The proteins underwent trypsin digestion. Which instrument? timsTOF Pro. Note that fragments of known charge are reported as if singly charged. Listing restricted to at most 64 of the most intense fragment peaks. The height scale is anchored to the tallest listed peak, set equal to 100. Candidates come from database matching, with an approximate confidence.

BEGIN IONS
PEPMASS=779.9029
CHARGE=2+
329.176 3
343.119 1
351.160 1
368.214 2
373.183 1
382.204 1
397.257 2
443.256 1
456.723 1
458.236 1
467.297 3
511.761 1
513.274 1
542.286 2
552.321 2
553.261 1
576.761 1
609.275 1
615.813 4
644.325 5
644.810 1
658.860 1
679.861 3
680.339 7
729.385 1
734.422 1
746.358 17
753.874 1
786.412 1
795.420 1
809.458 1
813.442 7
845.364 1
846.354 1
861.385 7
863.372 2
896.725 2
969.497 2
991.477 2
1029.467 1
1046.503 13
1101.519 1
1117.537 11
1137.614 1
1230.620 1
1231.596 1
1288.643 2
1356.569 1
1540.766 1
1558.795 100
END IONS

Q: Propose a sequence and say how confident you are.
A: TVAGLAGKDPVQC[Carbamidomethyl]SR
Probability correct: 99%

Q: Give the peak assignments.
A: {"prec": 1558.795, "y6": 746.358, "y9": 1046.503, "y10": 1117.537, "b9": 813.442, "y7": 861.385, "y12^2": 644.325, "y11^2": 615.813, "b4": 329.176, "y11": 1230.620, "y9-NH3": 1029.467, "b12": 1137.614}

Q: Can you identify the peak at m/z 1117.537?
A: The ion y10 accounts for m/z 1117.537: the last 10 residues (AGKDPVQCSR), charge 1+.

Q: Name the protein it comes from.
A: Parkinson disease protein 7 homolog (Park7, Q99LX0), residues 34 to 48.

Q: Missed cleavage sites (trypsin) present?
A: Uncut after K8; total 1.